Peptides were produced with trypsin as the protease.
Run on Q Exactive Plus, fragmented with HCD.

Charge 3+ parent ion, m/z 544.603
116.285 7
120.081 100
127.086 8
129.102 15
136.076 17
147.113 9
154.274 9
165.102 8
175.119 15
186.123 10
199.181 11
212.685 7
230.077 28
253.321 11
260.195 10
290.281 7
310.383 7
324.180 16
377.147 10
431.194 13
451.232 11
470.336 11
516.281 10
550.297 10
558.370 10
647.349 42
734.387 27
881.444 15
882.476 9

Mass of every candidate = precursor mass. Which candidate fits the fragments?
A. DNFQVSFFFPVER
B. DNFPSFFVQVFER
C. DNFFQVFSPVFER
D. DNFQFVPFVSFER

(C)

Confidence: 99%
Peaks accounted for:
120.081  immonium F
175.119  y(1)
230.077  b(2)
324.180  y(5)^2+
377.147  b(3)
451.232  y(3)
550.297  y(4)
647.349  y(5)
734.387  y(6)
881.444  y(7)